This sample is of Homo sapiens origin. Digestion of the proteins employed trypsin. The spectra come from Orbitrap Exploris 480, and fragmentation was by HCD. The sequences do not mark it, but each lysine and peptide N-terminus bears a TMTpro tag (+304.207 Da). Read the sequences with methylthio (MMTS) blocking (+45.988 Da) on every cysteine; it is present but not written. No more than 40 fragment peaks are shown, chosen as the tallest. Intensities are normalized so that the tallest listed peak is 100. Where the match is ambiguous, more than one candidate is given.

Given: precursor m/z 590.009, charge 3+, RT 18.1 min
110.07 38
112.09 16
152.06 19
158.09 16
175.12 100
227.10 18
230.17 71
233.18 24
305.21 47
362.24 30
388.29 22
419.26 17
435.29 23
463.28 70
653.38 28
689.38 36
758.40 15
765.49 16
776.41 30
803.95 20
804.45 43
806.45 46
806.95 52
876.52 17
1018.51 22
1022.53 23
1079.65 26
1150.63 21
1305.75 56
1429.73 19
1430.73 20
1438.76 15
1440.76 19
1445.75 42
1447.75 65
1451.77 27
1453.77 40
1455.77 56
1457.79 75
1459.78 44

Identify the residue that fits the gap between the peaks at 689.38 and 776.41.
Subtraction gives 87.03, which matches the residue mass of serine (S) (87.03).

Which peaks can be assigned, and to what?
175.12 = y1; 463.28 = b2; 1305.75 = y9; 305.21 = cleaved tag; 689.38 = b4; 362.24 = b1; 776.41 = b5; 653.38 = y9++; 1079.65 = y7; 435.29 = a2; 876.52 = y5-NH3; 765.49 = y4; 158.09 = y1-NH3; 112.09 = imm(R-NH3); 758.40 = b5-H2O

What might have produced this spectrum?
GTPESVQSAKR (prob. 0.99)

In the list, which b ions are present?
b1, b2, b4 and b5.

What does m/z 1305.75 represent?
Ion y9 is the peak at m/z 1305.75: the last 9 residues (PESVQSAKR), charge 1+.